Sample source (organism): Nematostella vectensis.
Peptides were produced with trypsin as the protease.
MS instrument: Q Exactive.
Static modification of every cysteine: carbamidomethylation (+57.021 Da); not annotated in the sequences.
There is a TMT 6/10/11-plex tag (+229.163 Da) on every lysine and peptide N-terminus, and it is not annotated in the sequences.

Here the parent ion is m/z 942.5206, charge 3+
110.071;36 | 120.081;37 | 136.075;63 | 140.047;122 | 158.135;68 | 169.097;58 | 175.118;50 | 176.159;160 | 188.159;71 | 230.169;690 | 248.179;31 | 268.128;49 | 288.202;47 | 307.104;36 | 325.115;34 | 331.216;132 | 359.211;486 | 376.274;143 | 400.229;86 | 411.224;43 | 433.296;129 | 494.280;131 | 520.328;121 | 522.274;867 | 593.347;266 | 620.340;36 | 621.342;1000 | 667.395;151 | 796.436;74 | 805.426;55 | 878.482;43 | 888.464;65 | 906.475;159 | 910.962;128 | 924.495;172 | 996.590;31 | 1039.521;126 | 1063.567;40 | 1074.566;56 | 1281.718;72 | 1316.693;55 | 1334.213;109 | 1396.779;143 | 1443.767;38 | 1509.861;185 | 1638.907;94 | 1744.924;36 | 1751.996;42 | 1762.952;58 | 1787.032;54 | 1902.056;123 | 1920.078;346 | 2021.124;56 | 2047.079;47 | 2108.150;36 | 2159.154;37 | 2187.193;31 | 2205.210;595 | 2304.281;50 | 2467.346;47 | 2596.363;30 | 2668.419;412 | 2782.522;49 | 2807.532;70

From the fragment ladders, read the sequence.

Neutral mass 2824.540 Da (precursor m/z 942.5206, 3+).

The y series goes from the C-terminus, and its starting value is water plus a proton (19.018):
y1 376.274: +357.256 = K(+229.16)
y2 433.296: +57.022 = G
y3 520.328: +87.032 = S
y4 667.395: +147.067 = F
y5 796.436: +129.041 = E
y6 924.495: +128.059 = Q
y7 1039.521: +115.026 = D
y8 1396.779: +357.258 = K(+229.16)
y9 1509.861: +113.082 = L/I
y10 1638.907: +129.046 = E
y11 1751.996: +113.089 = L/I
y13 1920.078: +168.082 = perhaps A + P (order unknown)
y14 2021.124: +101.046 = T
y15 2108.150: +87.026 = S
y16 2205.210: +97.060 = P
y17 2304.281: +99.071 = V
y18 2467.346: +163.065 = Y
What remains between the final y ion and the whole peptide (MH+)? 358.20 = E with the terminal +229.16

b series, reading in from the N-terminus, initial value a proton (1.007):
b1 359.211: +358.204 = E with the terminal +229.16
b2 522.274: +163.063 = Y
b3 621.342: +99.068 = V
b5 805.426: +184.084 = perhaps P + S (order unknown)
b6 906.475: +101.049 = T
b8 1074.566: +168.091 = perhaps A + P (order unknown)
b10 1316.693: +242.127 = perhaps E + L/I (order unknown)
b12 1787.032: +470.339 = perhaps K(+229.16) + L/I (order unknown)
b13 1902.056: +115.024 = D
b15 2159.154: +257.098 = perhaps A + W, or C(+57.02) + P, or E + Q (order unknown)

Reading, N- to C-terminus: EYVPST[168.091]LELKDQEFSGK (unresolved stretches are given as masses). L = Leu or Ile.

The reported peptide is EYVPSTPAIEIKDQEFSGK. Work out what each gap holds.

168.091: PA, 168.090 by calculation
Peptide mass: 2824.547 Da (calculated).

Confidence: 99%
Peak annotations: 621.34 is b3, 522.27 is b2, 230.17 is cleaved tag, 2205.21 is y16, 359.21 is b1, 1920.08 is y13, 593.35 is a3, 1509.86 is y9, 924.50 is y6, 906.48 is b6, 667.40 is y4, 376.27 is y1, 1396.78 is y8, 331.22 is a1, 494.28 is a2, 433.30 is y2, 1039.52 is y7, 1902.06 is b13, 520.33 is y3, 1638.91 is y10, 796.44 is y5, 888.46 is b6-H2O, 136.08 is immonium Y, 169.10 is internal PA, 2021.12 is y14, 1074.57 is b8, 1316.69 is b10, 805.43 is b5, 1787.03 is b12, 2304.28 is y17, 2467.35 is y18, 878.48 is a6, 411.22 is internal PAIE, 1752.00 is y11, 2159.15 is b15, 120.08 is immonium F, 2108.15 is y15, 2187.19 is y16-H2O